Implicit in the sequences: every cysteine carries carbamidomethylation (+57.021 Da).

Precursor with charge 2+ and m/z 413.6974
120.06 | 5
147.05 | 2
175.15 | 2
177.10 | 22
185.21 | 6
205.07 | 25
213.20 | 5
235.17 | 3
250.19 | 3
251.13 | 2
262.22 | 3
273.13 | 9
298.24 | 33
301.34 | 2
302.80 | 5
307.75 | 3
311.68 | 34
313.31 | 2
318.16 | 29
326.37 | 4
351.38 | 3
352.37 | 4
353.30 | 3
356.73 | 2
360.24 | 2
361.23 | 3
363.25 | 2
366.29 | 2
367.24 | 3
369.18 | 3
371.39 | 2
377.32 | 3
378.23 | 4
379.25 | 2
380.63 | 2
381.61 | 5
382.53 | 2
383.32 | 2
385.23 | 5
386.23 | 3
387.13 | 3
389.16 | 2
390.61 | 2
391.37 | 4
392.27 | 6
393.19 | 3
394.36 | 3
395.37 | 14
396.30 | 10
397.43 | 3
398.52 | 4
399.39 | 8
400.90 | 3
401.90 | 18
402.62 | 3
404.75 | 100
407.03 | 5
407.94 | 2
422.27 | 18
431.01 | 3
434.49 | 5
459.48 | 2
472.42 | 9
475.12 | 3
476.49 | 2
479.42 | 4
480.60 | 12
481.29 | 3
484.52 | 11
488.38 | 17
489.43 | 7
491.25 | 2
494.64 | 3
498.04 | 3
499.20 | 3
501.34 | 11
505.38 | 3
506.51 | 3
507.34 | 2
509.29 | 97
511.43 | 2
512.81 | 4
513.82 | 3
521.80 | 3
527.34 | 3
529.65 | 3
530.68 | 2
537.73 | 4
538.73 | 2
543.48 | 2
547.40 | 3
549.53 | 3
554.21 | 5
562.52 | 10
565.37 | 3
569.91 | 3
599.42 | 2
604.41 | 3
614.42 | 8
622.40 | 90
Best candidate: GFLSCSR
Confidence: secure, 99%
Modifications: only the fixed ones | Chemical formula: C34H55N11O11S | Calculated mass: 825.3803 Da | Error: -0.1 ppm | Matched intensity: 51% | Bonds covered: 5 of 6 | Precursor neutral mass: 825.380 Da | Order not shown by the fragments: G1-F2
Annotated peaks: y1 175.15 | y2 262.22 | y3 422.27 | y4 509.29 | y5 622.40 | y5^2 311.68 | b2 205.07 | b3 318.16 | a2 177.10 | precursor-18^2 404.75 | immonium F 120.06

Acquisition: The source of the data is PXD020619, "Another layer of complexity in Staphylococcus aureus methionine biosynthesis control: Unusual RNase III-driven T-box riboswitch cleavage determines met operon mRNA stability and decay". The sample was taken from Staphylococcus aureus subsp. aureus str. Newman. The proteins had been digested by trypsin. The data were collected using CID fragmentation. The fragment scans are low resolution (about ±0.5 m/z).